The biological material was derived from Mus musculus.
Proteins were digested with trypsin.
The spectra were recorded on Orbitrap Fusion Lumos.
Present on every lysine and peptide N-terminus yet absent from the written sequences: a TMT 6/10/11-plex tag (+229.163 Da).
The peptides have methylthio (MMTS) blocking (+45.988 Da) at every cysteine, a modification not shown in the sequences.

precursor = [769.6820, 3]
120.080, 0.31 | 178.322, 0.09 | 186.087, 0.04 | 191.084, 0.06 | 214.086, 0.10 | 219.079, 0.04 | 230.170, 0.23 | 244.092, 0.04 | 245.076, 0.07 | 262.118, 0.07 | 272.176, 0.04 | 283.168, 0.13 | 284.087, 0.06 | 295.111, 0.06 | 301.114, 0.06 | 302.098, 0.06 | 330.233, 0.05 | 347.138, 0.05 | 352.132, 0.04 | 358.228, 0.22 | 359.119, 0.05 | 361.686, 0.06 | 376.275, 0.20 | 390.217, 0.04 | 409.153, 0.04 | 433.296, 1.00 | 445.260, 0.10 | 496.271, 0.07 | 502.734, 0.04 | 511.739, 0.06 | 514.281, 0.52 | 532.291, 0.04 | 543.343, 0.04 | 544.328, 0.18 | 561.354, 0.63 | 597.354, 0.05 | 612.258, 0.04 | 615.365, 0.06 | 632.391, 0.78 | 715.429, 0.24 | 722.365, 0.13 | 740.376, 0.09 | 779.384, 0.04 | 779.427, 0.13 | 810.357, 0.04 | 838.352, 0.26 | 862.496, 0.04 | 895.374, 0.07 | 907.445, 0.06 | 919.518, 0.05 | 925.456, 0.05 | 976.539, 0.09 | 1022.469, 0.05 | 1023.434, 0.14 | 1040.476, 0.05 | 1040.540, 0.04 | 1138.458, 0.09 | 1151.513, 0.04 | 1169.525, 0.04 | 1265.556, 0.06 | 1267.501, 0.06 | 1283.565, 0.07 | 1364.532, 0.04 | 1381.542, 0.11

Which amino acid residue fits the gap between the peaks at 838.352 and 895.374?
Gap 57.022: glycine (G), residue mass 57.021.

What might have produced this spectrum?
QSS[Phospho]PEGQDEGGFM[Oxidation]AQGK
Certainty: very strong, 98%

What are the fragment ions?
376.275 -> y1; 433.296 -> y2; 561.354 -> y3; 632.391 -> y4; 779.427 -> y5; 390.217 -> y5^2+; 1040.540 -> y8; 358.228 -> b1; 445.260 -> b2; 612.258 -> b3; 838.352 -> b5; 895.374 -> b6; 1023.434 -> b7; 1138.458 -> b8; 1267.501 -> b9; 1381.542 -> b11; 543.343 -> y3-H2O; 544.328 -> y3-NH3; 615.365 -> y4-NH3; 715.429 -> y5-CH4SO; 862.496 -> y6-CH4SO; 919.518 -> y7-CH4SO; 976.539 -> y8-CH4SO; 514.281 -> b3-H3PO4; 740.376 -> b5-H3PO4; 925.456 -> b7-H3PO4; 1040.476 -> b8-H3PO4; 1169.525 -> b9-H3PO4; 1283.565 -> b11-H3PO4; 330.233 -> a1; 810.357 -> a5; 186.087 -> GQ internal; 191.084 -> M[Oxidation]A-CO internal; 219.079 -> M[Oxidation]A internal; 244.092 -> QD internal; 245.076 -> DE internal; 262.118 -> GGF internal; 284.087 -> DEG-H2O internal; 295.111 -> FM[Oxidation] internal; 301.114 -> GQD internal; 302.098 -> DEG internal; 347.138 -> M[Oxidation]AQ internal; 352.132 -> GFM[Oxidation] internal; 359.119 -> DEGG internal; 409.153 -> GGFM[Oxidation] internal; 120.080 -> imm. F; 230.170 -> cleaved tag

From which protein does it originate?
Paxillin (Pxn, Q8VI36), residues 301 to 317.

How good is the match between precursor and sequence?
The error is -2.2 ppm relative to the theoretical m/z of 769.6837.

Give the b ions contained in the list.
b1, b2, b3, b5, b6, b7, b8, b9 and b11.